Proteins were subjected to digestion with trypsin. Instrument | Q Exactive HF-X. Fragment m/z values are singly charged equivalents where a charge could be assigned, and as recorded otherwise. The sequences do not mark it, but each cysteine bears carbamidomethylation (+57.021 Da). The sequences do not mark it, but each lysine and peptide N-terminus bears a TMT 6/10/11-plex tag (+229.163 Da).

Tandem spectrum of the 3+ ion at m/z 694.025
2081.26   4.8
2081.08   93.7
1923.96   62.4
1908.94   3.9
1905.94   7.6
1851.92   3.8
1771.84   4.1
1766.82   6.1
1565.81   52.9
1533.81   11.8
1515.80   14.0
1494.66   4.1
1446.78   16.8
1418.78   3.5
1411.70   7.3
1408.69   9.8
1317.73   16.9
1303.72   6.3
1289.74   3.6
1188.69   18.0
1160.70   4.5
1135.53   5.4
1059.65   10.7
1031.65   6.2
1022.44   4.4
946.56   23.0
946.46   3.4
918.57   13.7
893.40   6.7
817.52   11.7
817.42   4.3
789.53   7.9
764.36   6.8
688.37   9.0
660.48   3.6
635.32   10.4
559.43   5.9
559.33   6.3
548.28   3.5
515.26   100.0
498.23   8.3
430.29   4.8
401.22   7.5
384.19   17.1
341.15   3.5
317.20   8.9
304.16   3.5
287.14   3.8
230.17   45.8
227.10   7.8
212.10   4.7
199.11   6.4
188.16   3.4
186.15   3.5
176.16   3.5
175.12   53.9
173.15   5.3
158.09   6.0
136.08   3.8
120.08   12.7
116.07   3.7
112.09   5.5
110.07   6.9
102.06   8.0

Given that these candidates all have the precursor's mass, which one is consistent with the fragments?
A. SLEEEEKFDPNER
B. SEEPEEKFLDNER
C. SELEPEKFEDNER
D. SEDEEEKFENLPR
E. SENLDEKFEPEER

Candidate A: SLEEEEKFDPNER. Matched b and y ions: 12 for A, 4 for B, 7 for C, 3 for D and 4 for E.

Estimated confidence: 98%
Explained peaks:
ion	m/z
y1	175.12
y2	304.16
y4	515.26
b1	317.20
b2	430.29
b3	559.33
b4	688.37
b5	817.42
b6	946.46
b7	1303.72
b9	1565.81
b12	1905.94
y1-NH3	158.09
y2-NH3	287.14
y4-NH3	498.23
internal PNE	341.15
imm. E	102.06
imm. R-NH3	112.09
imm. F	120.08
whole tag	230.17